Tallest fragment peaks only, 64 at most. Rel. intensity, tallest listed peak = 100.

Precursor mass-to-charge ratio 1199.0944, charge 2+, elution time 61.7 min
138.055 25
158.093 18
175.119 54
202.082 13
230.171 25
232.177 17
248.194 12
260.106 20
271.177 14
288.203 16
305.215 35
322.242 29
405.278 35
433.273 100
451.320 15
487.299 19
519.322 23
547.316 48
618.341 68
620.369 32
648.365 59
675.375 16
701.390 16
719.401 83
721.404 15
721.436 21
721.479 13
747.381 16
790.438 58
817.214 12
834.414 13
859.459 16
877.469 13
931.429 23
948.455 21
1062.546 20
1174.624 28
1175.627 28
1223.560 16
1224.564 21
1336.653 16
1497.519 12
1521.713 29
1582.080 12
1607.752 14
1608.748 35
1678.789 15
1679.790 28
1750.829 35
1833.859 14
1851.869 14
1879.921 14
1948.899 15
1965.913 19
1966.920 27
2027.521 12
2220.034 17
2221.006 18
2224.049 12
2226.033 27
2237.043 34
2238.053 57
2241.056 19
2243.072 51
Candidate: [+304.2071]-QNTAASGC[+57.0215]ELLNSEMQALR
Probability: 99%
Formula: C91[13C]7H166N28[15N]2O35S2; Calculated mass: 2396.1749 Da; Matched intensity: 59%; Cleavages seen: 15 of 18; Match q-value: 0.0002; From protein: Spectrin repeat containing nuclear envelope protein 1 (Syne1, A0ABK0LEP2); Location: 2897-2915; Neutral mass: 2396.174 Da; Order not fixed by the main ion series: G7-E9, Q16-A17
Explained peaks:
175.119,y(1)
288.203,y(2)
487.299,y(4)
618.341,y(5)
747.381,y(6)
834.414,y(7)
948.455,y(8)
1174.624,y(10)
1607.752,y(14)
1678.789,y(15)
433.273,b(1)
547.316,b(2)
648.365,b(3)
719.401,b(4)
790.438,b(5)
877.469,b(6)
1223.560,b(9)
1336.653,b(10)
158.093,y(1)-17
271.177,y(2)-17
931.429,y(8)-17
1833.859,y(17)-17
701.390,b(4)-18
859.459,b(6)-18
405.278,a(1)
519.322,a(2)
620.369,a(3)
202.082,internal-NS
260.106,internal-MQ
305.215,whole tag
1175.627,y(10) isotope
1224.564,b(9) isotope
1679.790,y(15) isotope

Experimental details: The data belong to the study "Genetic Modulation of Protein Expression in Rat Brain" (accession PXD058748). Species: Rattus norvegicus. Conditions of this sample: material: whole brain. The peptides come from proteins digested with trypsin. How were the spectra acquired? On Orbitrap Fusion, using HCD.